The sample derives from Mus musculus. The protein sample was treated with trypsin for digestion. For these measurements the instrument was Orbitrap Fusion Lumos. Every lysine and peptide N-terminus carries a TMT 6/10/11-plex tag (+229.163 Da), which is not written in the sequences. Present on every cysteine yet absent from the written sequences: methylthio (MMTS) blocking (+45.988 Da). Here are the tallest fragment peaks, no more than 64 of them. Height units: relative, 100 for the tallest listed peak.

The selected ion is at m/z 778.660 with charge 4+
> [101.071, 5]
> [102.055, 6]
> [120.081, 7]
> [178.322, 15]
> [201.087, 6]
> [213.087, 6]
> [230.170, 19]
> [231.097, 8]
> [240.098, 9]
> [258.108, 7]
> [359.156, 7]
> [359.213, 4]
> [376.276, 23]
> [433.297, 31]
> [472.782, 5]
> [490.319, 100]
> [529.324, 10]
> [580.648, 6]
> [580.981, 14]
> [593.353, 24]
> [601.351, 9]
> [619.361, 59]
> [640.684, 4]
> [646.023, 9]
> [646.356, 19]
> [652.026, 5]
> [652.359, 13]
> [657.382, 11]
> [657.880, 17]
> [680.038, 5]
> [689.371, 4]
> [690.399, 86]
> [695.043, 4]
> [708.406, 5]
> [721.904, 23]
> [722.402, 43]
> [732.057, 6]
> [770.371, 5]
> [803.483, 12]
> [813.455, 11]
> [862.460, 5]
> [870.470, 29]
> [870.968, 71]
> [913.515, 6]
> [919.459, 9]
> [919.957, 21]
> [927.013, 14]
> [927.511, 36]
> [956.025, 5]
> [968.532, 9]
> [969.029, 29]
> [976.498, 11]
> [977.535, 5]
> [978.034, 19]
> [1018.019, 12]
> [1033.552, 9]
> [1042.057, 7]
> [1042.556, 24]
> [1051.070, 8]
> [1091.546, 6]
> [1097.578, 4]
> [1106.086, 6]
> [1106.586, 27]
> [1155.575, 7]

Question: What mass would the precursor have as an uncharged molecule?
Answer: Multiplying (m/z − 1.00728) by 4 gives a neutral mass of 3110.611 Da.

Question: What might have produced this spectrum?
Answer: ENKNLQQEIS(+79.97)DLTEQIAEGGK
Probability correct: 0.99
Competing matches: none close

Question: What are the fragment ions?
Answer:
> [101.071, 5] Q immonium
> [102.055, 6] E immonium
> [120.081, 7] n/a
> [178.322, 15] n/a
> [201.087, 6] AE internal
> [213.087, 6] TE-H2O internal
> [230.170, 19] whole tag
> [231.097, 8] TE internal
> [240.098, 9] QE-H2O internal
> [258.108, 7] QE internal
> [359.156, 7] TEQ internal
> [359.213, 4] b1
> [376.276, 23] y1
> [433.297, 31] y2
> [472.782, 5] b4²⁺
> [490.319, 100] y3
> [529.324, 10] b5²⁺
> [580.648, 6] n/a
> [580.981, 14] n/a
> [593.353, 24] b6²⁺
> [601.351, 9] y4-H2O
> [619.361, 59] y4
> [640.684, 4] n/a
> [646.023, 9] n/a
> [646.356, 19] n/a
> [652.026, 5] n/a
> [652.359, 13] n/a
> [657.382, 11] b7²⁺
> [657.880, 17] b7²⁺+i
> [680.038, 5] n/a
> [689.371, 4] n/a
> [690.399, 86] y5
> [695.043, 4] n/a
> [708.406, 5] n/a
> [721.904, 23] b8²⁺
> [722.402, 43] n/a
> [732.057, 6] n/a
> [770.371, 5] n/a
> [803.483, 12] y6
> [813.455, 11] n/a
> [862.460, 5] n/a
> [870.470, 29] b11-H3PO4²⁺
> [870.968, 71] n/a
> [913.515, 6] n/a
> [919.459, 9] b11²⁺
> [919.957, 21] n/a
> [927.013, 14] b12-H3PO4²⁺
> [927.511, 36] n/a
> [956.025, 5] n/a
> [968.532, 9] n/a
> [969.029, 29] n/a
> [976.498, 11] n/a
> [977.535, 5] b13-H3PO4²⁺
> [978.034, 19] n/a
> [1018.019, 12] b13-NH3²⁺
> [1033.552, 9] n/a
> [1042.057, 7] b14-H3PO4²⁺
> [1042.556, 24] n/a
> [1051.070, 8] n/a
> [1091.546, 6] n/a
> [1097.578, 4] n/a
> [1106.086, 6] b15-H3PO4²⁺
> [1106.586, 27] n/a
> [1155.575, 7] n/a

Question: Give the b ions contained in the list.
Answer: b1, b4, b5, b6, b7, b8 and b11.